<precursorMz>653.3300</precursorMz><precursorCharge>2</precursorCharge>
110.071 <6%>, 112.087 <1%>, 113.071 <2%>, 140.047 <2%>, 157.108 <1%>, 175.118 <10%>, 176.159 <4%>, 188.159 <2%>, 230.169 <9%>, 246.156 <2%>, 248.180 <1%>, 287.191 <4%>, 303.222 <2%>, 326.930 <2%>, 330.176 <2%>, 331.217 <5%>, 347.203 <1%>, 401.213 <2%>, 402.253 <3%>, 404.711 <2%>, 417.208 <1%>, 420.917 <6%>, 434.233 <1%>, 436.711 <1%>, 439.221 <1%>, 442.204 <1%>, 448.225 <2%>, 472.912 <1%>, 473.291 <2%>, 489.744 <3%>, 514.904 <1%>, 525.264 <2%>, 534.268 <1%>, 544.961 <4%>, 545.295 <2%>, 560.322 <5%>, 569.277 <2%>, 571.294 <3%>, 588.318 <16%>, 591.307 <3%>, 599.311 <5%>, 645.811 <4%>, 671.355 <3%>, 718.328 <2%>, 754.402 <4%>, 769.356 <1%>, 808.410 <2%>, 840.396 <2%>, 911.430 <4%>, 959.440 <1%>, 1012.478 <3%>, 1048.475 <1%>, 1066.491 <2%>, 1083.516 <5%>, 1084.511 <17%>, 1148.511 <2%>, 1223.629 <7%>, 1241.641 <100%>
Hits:
- [TMT6plex]-TAADM[Oxidation]HSTAR	90%
PTMs: a TMT 6/10/11-plex tag on the N-terminus and oxidation on M5
Monoisotopic mass: 1304.6346 Da
Intensity explained: 30%
Cleavages seen: 9 of 9
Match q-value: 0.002
Order taken from the database: none
Ions assigned:
| m/z | ion |
|---|---|
| 110.071 | imm. H |
| 112.087 | imm. R-NH3 |
| 157.108 | y1-H2O |
| 175.118 | y1 |
| 230.169 | intact tag |
| 246.156 | y2 |
| 303.222 | a1 |
| 330.176 | y3-NH3 |
| 331.217 | b1 |
| 347.203 | y3 |
| 402.253 | b2 |
| 417.208 | y4-NH3 |
| 434.233 | y4 |
| 436.711 | b6 2+ |
| 473.291 | b3 |
| 560.322 | a4 |
| 571.294 | y5 |
| 588.318 | b4 |
| 671.355 | b5-CH4SO |
| 718.328 | y6 |
| 769.356 | y7-CH4SO |
| 808.410 | b6-CH4SO |
| 840.396 | y8-CH4SO |
| 911.430 | y9-CH4SO |
| 959.440 | b7 |

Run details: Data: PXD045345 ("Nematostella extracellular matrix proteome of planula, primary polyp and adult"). Taxon: Nematostella vectensis. The peptides result from digestion with trypsin. The instrument in this experiment was Q Exactive.